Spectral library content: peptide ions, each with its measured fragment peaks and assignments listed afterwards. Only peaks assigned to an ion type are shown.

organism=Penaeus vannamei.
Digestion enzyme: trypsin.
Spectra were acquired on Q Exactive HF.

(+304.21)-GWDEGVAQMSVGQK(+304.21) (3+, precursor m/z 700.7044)
(101.071 18) Q immonium
(104.053 17) M immonium
(129.102 6) int(GV-CO)
(157.097 5) int(GV)
(159.114 13) int(SV-CO)
(187.108 7) int(SV)
(200.103 33) int(AQ)
(201.069 6) int(MS-H2O)
(219.080 5) int(MS)
(305.210 17) tag ion
(362.231 10) b1
(451.316 60) y1
(520.317 5) a2
(548.306 14) b2
(561.363 5) y2-H2O
(562.353 14) y2-NH3
(579.377 13) y2
(619.367 8) y3-NH3
(636.397 100) y3
(663.338 30) b3
(735.468 22) y4
(764.389 5) a4
(792.385 17) b4
(822.497 29) y5
(849.402 91) b5
(920.481 15) a6
(948.471 76) b6
(953.536 13) y6
(1019.509 44) b7
(1147.565 30) b8
(1347.631 9) b10-H2O
Confidence: 0.99

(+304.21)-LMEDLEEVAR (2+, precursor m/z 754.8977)
(102.055 17) E immonium
(104.053 21) M immonium
(158.093 12) y1-NH3
(175.119 100) y1
(246.156 14) y2
(345.224 32) y3
(474.266 36) y4
(716.392 73) y6
(831.420 29) y7
(960.461 31) y8
(1035.530 13) b6
(1091.502 68) y9
(1164.569 17) b7
Confidence: 0.99

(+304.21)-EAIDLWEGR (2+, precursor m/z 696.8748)
(102.055 20) E immonium
(112.087 11) R-NH3 immonium
(158.094 13) y1-NH3
(159.091 26) W immonium
(175.119 61) y1
(232.141 72) y2
(434.254 64) b1
(505.290 30) b2
(618.377 14) b3
(660.347 100) y5
(733.402 53) b4
(775.373 21) y6
(846.488 22) b5
(888.462 16) y7
(959.495 52) y8
(1161.603 10) b7
Confidence: 0.99

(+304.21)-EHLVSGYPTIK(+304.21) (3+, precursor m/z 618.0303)
(102.055 25) E immonium
(110.071 100) H immonium
(136.076 52) Y immonium
(286.159 57) b2++
(342.701 52) b3++
(381.752 12) y4++
(392.238 33) b4++
(434.253 29) b1
(451.315 78) y1
(455.258 16) b6-H2O++
(464.261 22) b6++
(564.400 22) y2
(571.312 46) b2
(665.449 15) y3
(762.501 29) y4
(927.517 12) b6
Confidence: 0.99